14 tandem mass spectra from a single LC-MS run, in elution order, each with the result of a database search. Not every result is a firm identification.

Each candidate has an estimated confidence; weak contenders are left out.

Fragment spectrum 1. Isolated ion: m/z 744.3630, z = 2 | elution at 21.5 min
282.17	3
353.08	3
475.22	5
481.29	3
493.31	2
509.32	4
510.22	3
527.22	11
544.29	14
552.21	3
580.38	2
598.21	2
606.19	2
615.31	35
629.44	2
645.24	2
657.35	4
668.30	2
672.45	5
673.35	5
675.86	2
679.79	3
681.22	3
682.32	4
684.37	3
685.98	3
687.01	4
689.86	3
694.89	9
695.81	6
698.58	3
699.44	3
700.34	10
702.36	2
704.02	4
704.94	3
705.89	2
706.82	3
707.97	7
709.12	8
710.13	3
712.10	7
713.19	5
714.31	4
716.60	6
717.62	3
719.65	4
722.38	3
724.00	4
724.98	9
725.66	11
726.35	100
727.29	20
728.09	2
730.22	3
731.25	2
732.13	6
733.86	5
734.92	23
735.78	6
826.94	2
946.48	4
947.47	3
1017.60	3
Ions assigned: no assignments
Likeliest peptide: unassigned

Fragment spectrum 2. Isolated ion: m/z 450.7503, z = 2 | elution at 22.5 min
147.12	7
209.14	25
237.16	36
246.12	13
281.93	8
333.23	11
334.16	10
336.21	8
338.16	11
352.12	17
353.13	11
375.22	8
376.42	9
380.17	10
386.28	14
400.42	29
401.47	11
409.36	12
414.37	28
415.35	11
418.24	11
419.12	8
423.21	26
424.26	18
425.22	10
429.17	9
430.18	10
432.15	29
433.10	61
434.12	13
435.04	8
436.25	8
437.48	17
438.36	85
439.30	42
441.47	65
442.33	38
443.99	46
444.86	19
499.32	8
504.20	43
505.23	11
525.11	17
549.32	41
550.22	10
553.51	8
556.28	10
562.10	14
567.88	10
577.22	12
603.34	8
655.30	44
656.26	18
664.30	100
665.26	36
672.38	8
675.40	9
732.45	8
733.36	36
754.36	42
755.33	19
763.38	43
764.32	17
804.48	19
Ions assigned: 147.12 y1, 246.12 y2, 549.32 y5, 664.30 y6, 763.38 y7, 237.16 b2, 352.12 b3, 499.32 b4, 556.28 b5, 655.30 b6, 754.36 b7, 209.14 a2, 441.47 parent-H2O(2+), 550.22 y5 isotope, 656.26 b6 isotope, 665.26 y6 isotope, 755.33 b7 isotope, 764.32 y7 isotope
Likeliest peptide: HVDFGVVK (95%)
Calculated monoisotopic mass: 899.4865 Da; Bond coverage: 7 of 7; Taxon: Chlamydomonas reinhardtii; Stretches of unproven order: none

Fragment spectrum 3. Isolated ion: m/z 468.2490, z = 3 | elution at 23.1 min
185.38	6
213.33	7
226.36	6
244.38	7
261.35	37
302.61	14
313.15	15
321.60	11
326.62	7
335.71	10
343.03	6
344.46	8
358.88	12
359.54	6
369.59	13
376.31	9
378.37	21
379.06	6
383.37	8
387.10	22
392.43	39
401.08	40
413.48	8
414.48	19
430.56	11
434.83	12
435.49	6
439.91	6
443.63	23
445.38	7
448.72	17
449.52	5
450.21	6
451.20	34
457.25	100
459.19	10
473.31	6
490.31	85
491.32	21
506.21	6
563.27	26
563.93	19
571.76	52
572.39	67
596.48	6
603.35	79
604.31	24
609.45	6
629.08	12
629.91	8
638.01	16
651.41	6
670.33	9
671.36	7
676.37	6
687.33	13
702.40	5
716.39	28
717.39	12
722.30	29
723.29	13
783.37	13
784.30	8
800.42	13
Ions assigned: 261.35 y2, 376.31 y3, 490.31 y4, 603.35 y5, 716.39 y6, 358.88 y6(2+), 638.01 y10(2+), 687.33 b5, 344.46 b5(2+), 800.42 b6, 401.08 b6(2+), 457.25 b7(2+), 571.76 b9(2+), 473.31 y4-NH3, 629.08 b10(2+) or y10-H2O(2+), 491.32 y4 isotope, 604.31 y5 isotope, 717.39 y6 isotope
Likeliest peptide: KKDWELLNDNK (90%)
Calculated monoisotopic mass: 1401.7252 Da; Bond coverage: 6 of 10; Stretches of unproven order: K2-E5, N10-K11

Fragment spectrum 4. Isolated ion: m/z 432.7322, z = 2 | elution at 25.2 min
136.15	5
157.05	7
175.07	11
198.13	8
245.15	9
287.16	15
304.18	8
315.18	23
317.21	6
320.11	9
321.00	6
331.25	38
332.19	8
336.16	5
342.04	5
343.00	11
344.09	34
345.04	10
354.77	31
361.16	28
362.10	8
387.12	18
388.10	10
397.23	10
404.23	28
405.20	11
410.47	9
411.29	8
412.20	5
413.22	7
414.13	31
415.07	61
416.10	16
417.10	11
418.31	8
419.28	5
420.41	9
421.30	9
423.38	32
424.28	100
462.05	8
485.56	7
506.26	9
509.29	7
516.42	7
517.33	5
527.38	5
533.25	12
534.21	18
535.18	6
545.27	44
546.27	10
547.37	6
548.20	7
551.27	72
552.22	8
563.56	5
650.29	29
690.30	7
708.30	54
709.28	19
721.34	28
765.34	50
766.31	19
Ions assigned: 175.07 y1, 331.25 y3, 545.27 y5, 708.30 y6, 354.77 y6(2+), 765.34 y7, 320.11 b3, 534.21 b5, 413.22 y4-NH3, 506.26 a5, 423.38 parent-H2O(2+), 136.15 immonium Y, 535.18 b5 isotope, 546.27 y5 isotope, 709.28 y6 isotope, 766.31 y7 isotope
Likeliest peptide: VGYDVGVR (75%)

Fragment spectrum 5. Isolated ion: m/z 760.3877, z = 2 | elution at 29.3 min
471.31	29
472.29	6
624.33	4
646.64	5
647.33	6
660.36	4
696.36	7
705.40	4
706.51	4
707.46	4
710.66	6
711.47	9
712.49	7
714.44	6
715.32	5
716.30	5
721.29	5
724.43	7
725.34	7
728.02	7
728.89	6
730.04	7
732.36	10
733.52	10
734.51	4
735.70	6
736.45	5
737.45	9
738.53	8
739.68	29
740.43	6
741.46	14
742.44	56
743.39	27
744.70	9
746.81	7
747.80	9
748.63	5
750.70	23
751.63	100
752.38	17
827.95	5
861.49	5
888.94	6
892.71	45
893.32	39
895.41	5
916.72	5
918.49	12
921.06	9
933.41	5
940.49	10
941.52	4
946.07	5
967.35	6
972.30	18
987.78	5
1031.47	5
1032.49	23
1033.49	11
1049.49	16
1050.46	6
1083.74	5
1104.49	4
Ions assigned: no assignments
Likeliest peptide: no confident match

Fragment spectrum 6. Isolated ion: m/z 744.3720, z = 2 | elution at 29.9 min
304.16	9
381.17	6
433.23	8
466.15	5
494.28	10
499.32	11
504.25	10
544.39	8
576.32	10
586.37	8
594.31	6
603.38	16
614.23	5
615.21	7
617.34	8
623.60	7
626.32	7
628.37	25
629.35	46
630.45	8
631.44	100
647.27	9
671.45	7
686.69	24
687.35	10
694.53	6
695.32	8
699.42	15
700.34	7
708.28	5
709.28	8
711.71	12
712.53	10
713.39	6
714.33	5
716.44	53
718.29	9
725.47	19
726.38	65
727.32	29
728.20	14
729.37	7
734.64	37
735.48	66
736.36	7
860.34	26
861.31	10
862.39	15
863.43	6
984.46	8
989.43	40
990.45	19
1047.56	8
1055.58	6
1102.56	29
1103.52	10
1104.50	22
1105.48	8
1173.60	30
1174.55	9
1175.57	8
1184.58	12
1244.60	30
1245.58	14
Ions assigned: 304.16 y2, 433.23 y3, 504.25 y4, 617.34 y5, 860.34 y7, 989.43 y8, 1102.56 y9, 1173.60 y10, 1244.60 y11, 687.35 y12(2+), 499.32 b5, 628.37 b6, 984.46 b9, 1055.58 b10, 1184.58 b11, 726.38 b7-NH3, 735.48 parent-H2O(2+), 727.32 b7-NH3 isotope, 861.31 y7 isotope, 990.45 y8 isotope, 1103.52 y9 isotope, 1174.55 y10 isotope, 1245.58 y11 isotope
Likeliest peptide: DKAALEDQLAEER (99%)
Calculated monoisotopic mass: 1486.7264 Da; Bond coverage: 10 of 12; Taxon: Chlamydomonas reinhardtii; Stretches of unproven order: D7-Q8, E12-R13

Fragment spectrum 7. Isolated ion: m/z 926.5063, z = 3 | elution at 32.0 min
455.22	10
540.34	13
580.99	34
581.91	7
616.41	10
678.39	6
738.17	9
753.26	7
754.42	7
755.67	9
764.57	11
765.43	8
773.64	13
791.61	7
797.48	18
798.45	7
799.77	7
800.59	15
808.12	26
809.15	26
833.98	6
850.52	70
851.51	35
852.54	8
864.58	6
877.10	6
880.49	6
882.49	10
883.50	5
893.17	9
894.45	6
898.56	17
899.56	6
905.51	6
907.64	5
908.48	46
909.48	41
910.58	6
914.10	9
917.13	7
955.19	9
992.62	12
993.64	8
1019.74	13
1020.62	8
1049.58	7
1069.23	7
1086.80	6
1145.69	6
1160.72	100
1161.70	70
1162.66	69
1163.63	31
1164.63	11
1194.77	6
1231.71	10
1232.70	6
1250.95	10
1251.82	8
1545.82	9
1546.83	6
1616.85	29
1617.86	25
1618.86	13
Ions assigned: no assignments
Likeliest peptide: no confident match

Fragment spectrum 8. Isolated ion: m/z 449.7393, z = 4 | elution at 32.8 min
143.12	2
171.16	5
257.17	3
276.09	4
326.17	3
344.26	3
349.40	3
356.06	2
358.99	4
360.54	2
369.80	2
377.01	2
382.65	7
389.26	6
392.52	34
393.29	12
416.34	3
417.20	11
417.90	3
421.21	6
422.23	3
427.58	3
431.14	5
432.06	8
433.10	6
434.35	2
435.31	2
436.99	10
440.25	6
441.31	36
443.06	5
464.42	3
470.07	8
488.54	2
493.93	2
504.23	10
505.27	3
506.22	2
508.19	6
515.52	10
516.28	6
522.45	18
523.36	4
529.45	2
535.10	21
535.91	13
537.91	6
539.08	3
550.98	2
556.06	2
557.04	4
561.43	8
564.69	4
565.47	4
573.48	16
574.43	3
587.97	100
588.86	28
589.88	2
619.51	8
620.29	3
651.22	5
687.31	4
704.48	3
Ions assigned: no assignments
Likeliest peptide: none found

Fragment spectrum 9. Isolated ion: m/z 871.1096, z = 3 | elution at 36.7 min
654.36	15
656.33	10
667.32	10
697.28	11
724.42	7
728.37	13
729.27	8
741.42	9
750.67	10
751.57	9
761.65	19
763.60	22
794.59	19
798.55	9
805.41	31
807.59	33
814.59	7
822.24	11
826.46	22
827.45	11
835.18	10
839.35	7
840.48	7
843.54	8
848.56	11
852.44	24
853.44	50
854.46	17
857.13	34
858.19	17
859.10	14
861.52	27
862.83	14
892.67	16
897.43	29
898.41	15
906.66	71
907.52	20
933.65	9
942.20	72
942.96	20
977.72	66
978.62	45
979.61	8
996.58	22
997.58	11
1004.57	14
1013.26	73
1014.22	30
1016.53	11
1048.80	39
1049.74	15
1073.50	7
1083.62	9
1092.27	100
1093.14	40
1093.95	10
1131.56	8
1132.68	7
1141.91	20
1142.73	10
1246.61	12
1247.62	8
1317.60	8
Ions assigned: 761.65 y7, 848.56 y8, 977.72 y9, 1048.80 y10, 978.62 y9 isotope, 1049.74 y10 isotope
Likeliest peptide: IENEAGLKYFDGILAESDGIMVAR (20%); ASGPNAKAEHTWNIHLSAAGPTAPGR (20%)
Another sequence also explains some of the peaks.

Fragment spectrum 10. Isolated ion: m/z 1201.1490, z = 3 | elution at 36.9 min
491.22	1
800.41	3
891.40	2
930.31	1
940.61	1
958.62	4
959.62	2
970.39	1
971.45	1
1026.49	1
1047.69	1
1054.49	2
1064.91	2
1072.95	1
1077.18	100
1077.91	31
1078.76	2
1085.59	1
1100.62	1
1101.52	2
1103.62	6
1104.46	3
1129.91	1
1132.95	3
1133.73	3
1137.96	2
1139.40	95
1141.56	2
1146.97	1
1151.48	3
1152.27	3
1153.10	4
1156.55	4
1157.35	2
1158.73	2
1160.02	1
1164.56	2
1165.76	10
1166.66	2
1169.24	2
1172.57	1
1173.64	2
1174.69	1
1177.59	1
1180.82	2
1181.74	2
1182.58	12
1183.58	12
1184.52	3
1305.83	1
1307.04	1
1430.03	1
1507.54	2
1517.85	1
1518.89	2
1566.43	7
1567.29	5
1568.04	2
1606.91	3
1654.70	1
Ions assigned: no assignments
Likeliest peptide: no reliable match

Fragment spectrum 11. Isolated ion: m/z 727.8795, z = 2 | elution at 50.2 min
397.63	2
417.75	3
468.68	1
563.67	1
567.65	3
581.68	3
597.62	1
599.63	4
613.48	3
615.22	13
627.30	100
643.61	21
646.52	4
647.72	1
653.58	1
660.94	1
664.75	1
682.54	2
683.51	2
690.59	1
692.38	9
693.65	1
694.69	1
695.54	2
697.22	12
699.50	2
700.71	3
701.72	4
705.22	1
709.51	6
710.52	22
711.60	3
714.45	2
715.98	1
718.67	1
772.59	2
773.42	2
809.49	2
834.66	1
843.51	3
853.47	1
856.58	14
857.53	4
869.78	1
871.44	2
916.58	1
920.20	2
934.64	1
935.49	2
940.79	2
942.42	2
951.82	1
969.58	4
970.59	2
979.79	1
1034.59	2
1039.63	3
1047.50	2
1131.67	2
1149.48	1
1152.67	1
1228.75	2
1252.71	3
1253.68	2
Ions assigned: no assignments
Likeliest peptide: unknown

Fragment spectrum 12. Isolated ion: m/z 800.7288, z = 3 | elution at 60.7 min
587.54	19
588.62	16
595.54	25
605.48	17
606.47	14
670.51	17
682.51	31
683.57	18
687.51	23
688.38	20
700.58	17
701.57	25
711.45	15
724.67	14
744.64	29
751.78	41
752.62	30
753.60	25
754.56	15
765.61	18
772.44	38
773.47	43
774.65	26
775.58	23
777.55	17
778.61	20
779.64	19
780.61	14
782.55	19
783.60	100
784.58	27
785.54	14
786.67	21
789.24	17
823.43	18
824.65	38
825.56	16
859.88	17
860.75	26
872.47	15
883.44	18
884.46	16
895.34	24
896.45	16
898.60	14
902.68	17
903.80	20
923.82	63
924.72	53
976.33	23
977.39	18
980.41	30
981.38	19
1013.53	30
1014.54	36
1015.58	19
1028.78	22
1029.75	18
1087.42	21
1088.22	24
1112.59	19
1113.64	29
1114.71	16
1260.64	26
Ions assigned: 595.54 y5, 682.51 y6, 724.67 b13(2+), 789.24 b14(2+), 903.80 b17(2+), 1028.78 b19(2+), 1113.64 b21(2+), 824.65 y8 or b15(2+)
Likeliest peptide: LLWDGGYATLEDLEAASYSGLR (80%)

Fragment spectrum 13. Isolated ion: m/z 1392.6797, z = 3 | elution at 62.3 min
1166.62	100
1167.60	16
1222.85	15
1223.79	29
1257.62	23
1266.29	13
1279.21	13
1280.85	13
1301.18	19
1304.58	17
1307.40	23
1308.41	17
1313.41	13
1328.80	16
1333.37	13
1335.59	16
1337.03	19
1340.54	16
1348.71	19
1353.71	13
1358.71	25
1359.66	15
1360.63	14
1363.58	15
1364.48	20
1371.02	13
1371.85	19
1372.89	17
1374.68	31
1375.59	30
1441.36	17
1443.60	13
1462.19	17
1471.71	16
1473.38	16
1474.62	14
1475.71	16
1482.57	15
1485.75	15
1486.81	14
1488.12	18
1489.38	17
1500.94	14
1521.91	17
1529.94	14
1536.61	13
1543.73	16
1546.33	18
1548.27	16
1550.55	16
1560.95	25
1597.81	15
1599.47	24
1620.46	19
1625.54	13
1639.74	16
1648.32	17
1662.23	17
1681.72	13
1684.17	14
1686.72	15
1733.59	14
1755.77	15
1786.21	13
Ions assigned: no assignments
Likeliest peptide: none found

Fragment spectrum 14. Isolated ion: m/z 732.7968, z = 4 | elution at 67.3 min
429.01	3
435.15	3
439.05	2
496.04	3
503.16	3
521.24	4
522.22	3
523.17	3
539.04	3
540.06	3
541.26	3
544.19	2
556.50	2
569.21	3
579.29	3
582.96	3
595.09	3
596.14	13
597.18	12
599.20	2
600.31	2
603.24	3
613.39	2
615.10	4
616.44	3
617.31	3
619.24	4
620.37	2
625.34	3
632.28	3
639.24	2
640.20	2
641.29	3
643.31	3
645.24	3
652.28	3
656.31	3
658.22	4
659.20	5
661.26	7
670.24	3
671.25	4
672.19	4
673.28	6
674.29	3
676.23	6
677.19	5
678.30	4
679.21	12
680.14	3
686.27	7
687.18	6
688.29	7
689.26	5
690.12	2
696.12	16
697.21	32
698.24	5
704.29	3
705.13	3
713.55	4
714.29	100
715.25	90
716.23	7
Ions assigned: no assignments
Likeliest peptide: none found

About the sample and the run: Material from Chlamydomonas reinhardtii was analysed. Co-fractionation mass spectrometry (CF-MS) of Chlamydomonas reinhardtii native protein extracts, used to find conserved plant protein complexes. Whole-organism extract of strain UTEX 90 was separated by size exclusion and by ion exchange chromatography. An attempted nuclear extract of the cell-wall-less strain UTEX 2337 was separated by size exclusion. Each fraction was analysed by LC-MS/MS. Conditions of this sample: run type: fraction series; material: whole cells; fraction: 50. Peptides were generated by digestion with trypsin. The fragmentation method was CID. Fragment m/z values are accurate only to about 0.5.